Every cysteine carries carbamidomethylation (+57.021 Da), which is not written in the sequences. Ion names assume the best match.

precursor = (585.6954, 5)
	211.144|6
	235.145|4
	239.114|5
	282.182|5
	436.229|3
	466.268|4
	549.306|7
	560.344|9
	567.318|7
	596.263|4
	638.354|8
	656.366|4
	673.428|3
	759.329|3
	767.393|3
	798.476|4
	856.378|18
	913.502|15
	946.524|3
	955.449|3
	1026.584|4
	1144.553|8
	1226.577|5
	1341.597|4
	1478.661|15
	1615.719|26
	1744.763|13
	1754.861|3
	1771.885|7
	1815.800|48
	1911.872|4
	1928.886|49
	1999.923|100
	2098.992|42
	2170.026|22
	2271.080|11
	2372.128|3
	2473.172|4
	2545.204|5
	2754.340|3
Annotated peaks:
1999.923 → y16
1928.886 → y15
1815.800 → y14
2098.992 → y17
1615.719 → y12
2170.026 → y18
856.378 → y6
1478.661 → y11
1744.763 → y13
2271.080 → y19
211.144 → int IP
1226.577 → y9
282.182 → int PIA
596.263 → y4
2473.172 → y21
1341.597 → y10
1911.872 → y15-17
955.449 → y7
436.229 → y3
2372.128 → y20
2754.340 → y24
759.329 → y5
Best candidate: GIPIATTTAVALAEHHDRDVPYCFNR [confident, 99%]
Elemental formula: C128H198N38O39S
Calculated monoisotopic mass: 2923.4399 Da
Error: +0.2 ppm
Bonds covered: 19 of 25
Protein match: Orotate phosphoribosyltransferase (pyrE, A0A4Q2E6J4)
Protein positions: 74-99
Species: Enterobacter cloacae
Neutral mass: 2923.441 Da

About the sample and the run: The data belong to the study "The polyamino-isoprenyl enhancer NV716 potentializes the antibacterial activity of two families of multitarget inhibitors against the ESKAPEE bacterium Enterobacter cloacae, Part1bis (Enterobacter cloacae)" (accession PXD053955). Sample species: Enterobacter cloacae. The sample: strain: ATCC 23355; material: cell lysate; extract: streptavidin enrichment of click-labelled proteins. The peptides come from proteins digested with trypsin. These spectra were measured on Q Exactive Plus. The software merged each recognised isotope cluster into one peak at charge 1.